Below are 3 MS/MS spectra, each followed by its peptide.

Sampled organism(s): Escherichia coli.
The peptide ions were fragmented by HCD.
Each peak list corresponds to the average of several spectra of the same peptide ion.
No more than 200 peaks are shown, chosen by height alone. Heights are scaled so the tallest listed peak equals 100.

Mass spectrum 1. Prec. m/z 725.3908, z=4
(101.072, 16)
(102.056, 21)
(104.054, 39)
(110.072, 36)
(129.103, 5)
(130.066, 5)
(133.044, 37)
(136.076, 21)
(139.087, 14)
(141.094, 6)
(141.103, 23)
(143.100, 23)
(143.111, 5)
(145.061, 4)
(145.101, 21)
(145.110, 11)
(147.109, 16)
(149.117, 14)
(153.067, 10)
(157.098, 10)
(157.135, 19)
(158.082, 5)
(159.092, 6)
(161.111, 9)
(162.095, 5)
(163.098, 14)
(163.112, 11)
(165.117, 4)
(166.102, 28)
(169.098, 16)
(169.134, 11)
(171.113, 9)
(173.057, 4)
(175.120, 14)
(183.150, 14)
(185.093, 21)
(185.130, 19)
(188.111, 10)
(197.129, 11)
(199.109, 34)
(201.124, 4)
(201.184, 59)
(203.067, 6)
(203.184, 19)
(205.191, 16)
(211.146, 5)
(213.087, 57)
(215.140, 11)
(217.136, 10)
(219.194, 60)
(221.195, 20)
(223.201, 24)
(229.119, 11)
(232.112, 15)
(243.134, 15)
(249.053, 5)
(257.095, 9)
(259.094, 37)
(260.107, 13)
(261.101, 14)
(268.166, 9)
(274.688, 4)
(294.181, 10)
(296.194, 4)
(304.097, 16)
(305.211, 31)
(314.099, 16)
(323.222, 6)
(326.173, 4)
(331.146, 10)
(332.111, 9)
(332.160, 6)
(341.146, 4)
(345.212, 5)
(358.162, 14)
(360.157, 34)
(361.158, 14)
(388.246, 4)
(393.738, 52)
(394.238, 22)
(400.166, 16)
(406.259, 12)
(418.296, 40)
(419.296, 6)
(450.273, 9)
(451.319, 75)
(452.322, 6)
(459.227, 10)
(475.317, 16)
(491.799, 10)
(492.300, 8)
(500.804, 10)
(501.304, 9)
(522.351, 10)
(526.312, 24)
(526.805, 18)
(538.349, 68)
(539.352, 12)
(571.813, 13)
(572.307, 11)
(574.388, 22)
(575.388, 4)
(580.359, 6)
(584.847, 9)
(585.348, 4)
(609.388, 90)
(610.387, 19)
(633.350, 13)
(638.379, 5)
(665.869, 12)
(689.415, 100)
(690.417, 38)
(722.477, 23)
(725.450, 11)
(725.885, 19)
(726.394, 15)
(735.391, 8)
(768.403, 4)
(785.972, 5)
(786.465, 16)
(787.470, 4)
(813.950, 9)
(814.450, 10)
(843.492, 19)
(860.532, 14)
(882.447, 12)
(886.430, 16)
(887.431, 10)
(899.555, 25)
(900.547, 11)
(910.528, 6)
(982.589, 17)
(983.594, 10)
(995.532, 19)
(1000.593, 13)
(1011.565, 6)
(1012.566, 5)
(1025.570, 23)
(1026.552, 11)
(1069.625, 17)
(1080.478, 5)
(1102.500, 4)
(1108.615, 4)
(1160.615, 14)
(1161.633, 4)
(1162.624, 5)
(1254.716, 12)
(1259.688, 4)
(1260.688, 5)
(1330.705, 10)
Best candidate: (+304.21)-LGVDPLTC(+57.02)VALEDSVN(+0.98)GMIASK(+304.21)
Assignment confidence: very high
Peak assignments: y1 = 451.319; y2 = 538.349; y3 = 609.388; y4 = 722.477; y6 = 910.528; y7 = 1025.570; b1 = 418.296; b2 = 475.317; b3 = 574.388; b4 = 689.415; b5 = 786.465; b6 = 899.555; b7 = 1000.593; b8 = 1160.615; b9 = 1259.688; y3-18^2 = 296.194; b7-18 = 982.589; int N(+0.98)GM = 304.097; int EDS-18 = 314.099; int DPL = 326.173; int C(+57.02)VA = 331.146; int EDS = 332.111; int LED = 358.162; int TC(+57.02)V = 361.158; imm(E) = 102.056; imm(M) = 104.054; imm(C(cam)) = 133.044; cleaved tag = 305.211; b1 M+1 = 419.296; y1 M+1 = 452.322; y2 M+1 = 539.352; b3 M+1 = 575.388; y3 M+1 = 610.387; b4 M+1 = 690.417; b5 M+1 = 787.470; b6 M+1 = 900.547; b7-18 M+1 = 983.594; b8 M+1 = 1161.633; b8 M+2 = 1162.624; b9 M+1 = 1260.688

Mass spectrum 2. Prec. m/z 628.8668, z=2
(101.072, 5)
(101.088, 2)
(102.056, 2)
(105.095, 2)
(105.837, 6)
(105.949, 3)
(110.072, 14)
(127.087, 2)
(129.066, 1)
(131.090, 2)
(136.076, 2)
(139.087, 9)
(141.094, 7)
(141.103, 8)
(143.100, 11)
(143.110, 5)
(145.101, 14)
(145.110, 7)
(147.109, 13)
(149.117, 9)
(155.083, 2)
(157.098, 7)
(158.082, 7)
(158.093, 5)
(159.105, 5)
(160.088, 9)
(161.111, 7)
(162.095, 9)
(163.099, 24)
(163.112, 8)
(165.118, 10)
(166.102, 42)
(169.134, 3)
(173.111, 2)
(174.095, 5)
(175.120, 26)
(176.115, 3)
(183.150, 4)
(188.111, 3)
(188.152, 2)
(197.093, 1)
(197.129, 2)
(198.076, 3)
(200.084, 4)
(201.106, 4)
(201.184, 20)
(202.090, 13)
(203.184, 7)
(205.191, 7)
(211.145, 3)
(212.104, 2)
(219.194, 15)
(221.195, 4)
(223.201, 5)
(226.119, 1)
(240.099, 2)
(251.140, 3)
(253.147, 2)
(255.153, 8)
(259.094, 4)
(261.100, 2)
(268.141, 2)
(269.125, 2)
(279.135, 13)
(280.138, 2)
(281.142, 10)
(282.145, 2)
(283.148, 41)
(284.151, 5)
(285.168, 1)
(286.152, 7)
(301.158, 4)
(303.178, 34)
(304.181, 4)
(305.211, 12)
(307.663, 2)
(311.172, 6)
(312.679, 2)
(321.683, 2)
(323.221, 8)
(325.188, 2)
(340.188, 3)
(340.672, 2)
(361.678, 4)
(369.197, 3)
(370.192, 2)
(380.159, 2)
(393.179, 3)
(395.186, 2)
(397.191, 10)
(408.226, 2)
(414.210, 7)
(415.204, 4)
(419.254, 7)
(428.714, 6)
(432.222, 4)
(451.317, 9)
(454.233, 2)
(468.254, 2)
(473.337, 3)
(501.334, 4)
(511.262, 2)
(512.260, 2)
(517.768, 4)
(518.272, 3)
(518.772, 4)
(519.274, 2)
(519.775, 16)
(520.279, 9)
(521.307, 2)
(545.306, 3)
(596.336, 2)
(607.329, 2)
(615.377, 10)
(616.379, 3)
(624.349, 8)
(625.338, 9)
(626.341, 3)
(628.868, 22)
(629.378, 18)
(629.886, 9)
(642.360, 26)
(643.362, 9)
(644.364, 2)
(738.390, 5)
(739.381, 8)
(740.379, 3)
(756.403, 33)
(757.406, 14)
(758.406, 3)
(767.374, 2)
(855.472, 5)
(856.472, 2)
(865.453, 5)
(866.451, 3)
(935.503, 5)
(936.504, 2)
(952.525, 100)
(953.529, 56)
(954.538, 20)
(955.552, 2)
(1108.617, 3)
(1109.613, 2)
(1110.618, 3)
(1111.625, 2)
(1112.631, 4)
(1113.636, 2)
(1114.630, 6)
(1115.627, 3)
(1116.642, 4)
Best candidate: (+304.21)-PVNPLEQR
Assignment confidence: very high
Peak assignments: y1 = 175.120; y2 = 303.178; y3 = 432.222; y4 = 545.306; y5 = 642.360; y5^2 = 321.683; y6 = 756.403; y7 = 855.472; b2 = 501.334; b3 = 615.377; y1-17 = 158.093; y2-18 = 285.168; y2-17 = 286.152; y3-18 = 414.210; y5-18 = 624.349; y5-17 = 625.338; y5-18^2 = 312.679; y6-18 = 738.390; y6-17 = 739.381; y6-17^2 = 370.192; a2 = 473.337; parent^2 = 628.868; int VNP = 311.172; int NPL = 325.188; int PLE = 340.188; int NPLE = 454.233; int PLEQ = 468.254; imm(Q) = 101.072; imm(E) = 102.056; cleaved tag = 305.211; y2 M+1 = 304.181; b3 M+1 = 616.379; y5-17 M+1 = 626.341; parent^2 M+1 = 629.378; parent^2 M+2 = 629.886; y5 M+1 = 643.362; y5 M+2 = 644.364; y6-17 M+1 = 740.379; y6 M+1 = 757.406; y6 M+2 = 758.406; y7 M+1 = 856.472

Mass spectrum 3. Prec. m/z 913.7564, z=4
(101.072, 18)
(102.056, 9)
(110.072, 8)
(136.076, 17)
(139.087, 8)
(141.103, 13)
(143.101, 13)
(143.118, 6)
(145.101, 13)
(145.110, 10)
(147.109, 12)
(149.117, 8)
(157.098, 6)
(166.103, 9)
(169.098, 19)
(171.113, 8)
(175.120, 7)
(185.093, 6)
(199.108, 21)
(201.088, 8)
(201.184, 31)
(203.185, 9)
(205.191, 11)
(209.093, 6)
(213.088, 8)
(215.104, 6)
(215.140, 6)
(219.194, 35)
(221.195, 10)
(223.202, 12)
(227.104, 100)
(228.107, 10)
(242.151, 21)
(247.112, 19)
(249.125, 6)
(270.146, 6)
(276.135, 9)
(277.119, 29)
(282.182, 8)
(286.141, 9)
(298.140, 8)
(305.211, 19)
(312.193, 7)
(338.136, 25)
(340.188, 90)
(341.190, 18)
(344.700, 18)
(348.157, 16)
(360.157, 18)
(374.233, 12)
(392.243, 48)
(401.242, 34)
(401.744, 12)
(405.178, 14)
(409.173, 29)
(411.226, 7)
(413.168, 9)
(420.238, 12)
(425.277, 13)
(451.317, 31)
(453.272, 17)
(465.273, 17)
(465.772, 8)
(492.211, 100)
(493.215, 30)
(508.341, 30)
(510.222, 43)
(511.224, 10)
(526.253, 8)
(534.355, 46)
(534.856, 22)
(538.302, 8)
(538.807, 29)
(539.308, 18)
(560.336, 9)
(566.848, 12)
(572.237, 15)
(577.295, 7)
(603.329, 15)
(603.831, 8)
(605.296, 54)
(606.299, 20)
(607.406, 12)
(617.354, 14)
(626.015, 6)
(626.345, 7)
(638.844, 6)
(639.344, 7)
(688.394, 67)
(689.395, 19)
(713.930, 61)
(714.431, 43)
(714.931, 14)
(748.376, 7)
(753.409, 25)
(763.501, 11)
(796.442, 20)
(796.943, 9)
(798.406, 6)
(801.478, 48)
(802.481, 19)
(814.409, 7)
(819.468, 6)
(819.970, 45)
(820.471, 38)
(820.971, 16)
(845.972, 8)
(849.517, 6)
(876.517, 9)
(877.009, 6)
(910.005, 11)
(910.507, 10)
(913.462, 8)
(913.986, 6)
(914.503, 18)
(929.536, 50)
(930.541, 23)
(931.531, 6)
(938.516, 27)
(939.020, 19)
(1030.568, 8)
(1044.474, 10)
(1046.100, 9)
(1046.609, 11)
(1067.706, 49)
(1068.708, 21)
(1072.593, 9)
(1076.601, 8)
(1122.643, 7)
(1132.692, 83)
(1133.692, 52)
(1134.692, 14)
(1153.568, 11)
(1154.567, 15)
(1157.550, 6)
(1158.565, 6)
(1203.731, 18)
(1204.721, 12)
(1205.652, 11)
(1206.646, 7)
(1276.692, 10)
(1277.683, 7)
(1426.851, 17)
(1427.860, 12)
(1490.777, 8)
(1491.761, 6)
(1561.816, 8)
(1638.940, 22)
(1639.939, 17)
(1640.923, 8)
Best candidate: (+304.21)-SPAGAIQFEAVDAPEIIPDPFDPSK(+304.21)K(+304.21)
Assignment confidence: very high
Peak assignments: y1 = 451.317; y4 = 1067.706; y4^2 = 534.355; y7 = 1426.851; y7^2 = 713.930; y9 = 1638.940; y9^2 = 819.970; y10^2 = 876.517; y13^2 = 1046.100; b1 = 392.243; b3 = 560.336; b4 = 617.354; b5 = 688.394; b6 = 801.478; b7 = 929.536; b8 = 1076.601; b9 = 1205.652; b10 = 1276.692; b12 = 1490.777; b13 = 1561.816; int GAI = 242.151; int AVD = 286.141; int APE = 298.140; int PEI = 340.188; int FEA = 348.157; int DPF = 360.157; int QFE = 405.178; int APEI = 411.226; int DAPE = 413.168; int PEII = 453.272; int PAGAIQ = 538.302; int PDPFD = 572.237; imm(Q) = 101.072; imm(E) = 102.056; cleaved tag = 305.211; int PEI M+1 = 341.190; y4^2 M+1 = 534.856; b5 M+1 = 689.395; y7^2 M+1 = 714.431; y7^2 M+2 = 714.931; b6 M+1 = 802.481; y9^2 M+1 = 820.471; y9^2 M+2 = 820.971; y10^2 M+1 = 877.009; b7 M+1 = 930.541; b7 M+2 = 931.531; y13^2 M+1 = 1046.609; y4 M+1 = 1068.708; b9 M+1 = 1206.646; b10 M+1 = 1277.683; y7 M+1 = 1427.860; b12 M+1 = 1491.761; y9 M+1 = 1639.939; y9 M+2 = 1640.923